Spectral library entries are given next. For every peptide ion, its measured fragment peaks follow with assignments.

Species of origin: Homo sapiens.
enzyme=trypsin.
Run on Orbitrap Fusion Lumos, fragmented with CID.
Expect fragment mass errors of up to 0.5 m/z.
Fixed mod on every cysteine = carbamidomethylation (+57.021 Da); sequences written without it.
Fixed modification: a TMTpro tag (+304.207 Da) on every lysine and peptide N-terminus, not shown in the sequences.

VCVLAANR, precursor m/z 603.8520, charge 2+
376.35  110 a1
388.74  97
404.36  246 b1
424.27  85
451.36  84
516.89  161
550.40  125
565.43  176
566.31  79
573.36  184
574.00  202
581.99  149
582.69  954
587.37  100
587.91  123
594.86  239 p-H2O++
595.44  510
598.20  88
622.90  99
663.45  192 b3
664.49  182
776.55  177 b4
777.71  80 b4 isotope
803.52  443 y7
804.46  84 y7 isotope
824.99  77
825.47  80
847.50  180 b5
918.62  118 b6
974.66  87
977.60  84
1032.67  231 b7
1045.65  397
1046.66  781
1047.64  822
1048.61  376
1049.64  1000
1050.68  255
1051.68  231
1052.63  183
Posterior probability: 99%

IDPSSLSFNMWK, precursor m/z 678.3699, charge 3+
418.45  69 b1
451.37  1000 y1
452.28  199 y1 isotope
502.89  106 b7++
533.41  66 b2
550.37  118
567.35  112
567.88  128
599.92  171
600.47  78
633.42  125 b9++
634.05  152
637.52  697 y2
638.51  360 y2 isotope
649.39  85
656.50  189
657.07  113
657.72  69
661.59  127
666.31  77
667.20  237
685.18  130
698.92  562 b10++
699.43  863
699.99  333
705.63  75
723.52  91
768.54  97 y3
769.39  107
783.52  134
783.99  152
784.57  72
791.97  150 b11++
792.46  392
793.04  218
808.62  131 y11++
882.59  135 y4
910.60  80
911.06  68
917.66  86 b6
Posterior probability: 99%